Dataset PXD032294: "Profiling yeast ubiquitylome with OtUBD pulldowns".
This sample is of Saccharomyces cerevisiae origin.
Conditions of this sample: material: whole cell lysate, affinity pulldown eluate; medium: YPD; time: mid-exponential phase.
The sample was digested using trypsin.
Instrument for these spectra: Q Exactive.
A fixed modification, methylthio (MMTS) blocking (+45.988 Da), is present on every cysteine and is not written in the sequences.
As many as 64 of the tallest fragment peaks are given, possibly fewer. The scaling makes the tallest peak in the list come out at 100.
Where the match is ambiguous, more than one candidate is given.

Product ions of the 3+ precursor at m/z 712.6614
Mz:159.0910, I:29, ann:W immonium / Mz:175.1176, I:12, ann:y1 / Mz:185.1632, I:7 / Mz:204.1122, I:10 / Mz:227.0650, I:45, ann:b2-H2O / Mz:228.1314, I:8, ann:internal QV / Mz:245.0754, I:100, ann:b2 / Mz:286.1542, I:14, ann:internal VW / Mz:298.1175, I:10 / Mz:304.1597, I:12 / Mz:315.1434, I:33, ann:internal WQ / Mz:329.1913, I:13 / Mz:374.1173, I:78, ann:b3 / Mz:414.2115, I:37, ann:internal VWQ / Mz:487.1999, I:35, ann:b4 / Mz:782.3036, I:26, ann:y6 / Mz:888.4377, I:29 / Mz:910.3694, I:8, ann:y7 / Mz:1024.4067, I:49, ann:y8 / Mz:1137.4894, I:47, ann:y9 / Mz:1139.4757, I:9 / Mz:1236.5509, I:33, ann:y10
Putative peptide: [Acetyl]-SDEIVWQVINQSFCSHR
Assignment confidence: 99%
PTMs: acetylation on the N-terminus
Chemical formula: C92H138N26O29S2
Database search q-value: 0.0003
Protein: Protein MAK16 (MAK16, P10962)
Protein positions: 2-18
Order not fixed by the main ion series: S1-D2, V5-Q7, S12-H16